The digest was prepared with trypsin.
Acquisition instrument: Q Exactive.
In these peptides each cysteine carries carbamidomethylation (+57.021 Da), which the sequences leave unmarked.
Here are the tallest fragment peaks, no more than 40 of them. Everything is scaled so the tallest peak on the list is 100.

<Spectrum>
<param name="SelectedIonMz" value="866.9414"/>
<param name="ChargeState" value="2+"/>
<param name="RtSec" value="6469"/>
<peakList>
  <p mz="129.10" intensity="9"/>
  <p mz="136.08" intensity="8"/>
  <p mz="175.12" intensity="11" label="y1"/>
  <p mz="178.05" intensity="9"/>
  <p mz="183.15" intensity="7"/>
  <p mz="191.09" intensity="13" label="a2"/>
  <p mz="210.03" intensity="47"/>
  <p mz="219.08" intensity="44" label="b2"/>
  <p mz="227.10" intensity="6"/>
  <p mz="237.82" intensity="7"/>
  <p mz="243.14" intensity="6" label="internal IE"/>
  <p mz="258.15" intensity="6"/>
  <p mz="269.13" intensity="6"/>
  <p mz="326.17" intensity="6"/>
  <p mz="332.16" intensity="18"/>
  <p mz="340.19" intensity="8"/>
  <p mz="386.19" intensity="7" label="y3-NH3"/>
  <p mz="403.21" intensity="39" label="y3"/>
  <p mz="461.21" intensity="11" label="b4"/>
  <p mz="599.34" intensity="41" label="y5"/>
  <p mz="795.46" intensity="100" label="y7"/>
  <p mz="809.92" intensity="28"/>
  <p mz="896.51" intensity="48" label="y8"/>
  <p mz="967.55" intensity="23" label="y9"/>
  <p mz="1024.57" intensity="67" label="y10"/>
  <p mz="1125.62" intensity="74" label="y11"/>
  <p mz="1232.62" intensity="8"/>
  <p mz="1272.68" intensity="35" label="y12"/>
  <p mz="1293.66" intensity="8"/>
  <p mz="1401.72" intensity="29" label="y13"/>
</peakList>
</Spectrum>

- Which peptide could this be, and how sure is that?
  SMIEFTGATPVPVPMR
Match confidence: 0.99

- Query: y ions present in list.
  y1, y3, y5, y7, y8, y9, y10, y11, y12 and y13.

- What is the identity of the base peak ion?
  The annotation at m/z 795.46 is y7, which stands for the last 7 residues (PVPVPMR), charge 1+.

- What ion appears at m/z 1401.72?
  The m/z 1401.72 peak is y13, meaning the last 13 residues (EFTGATPVPVPMR), charge 1+.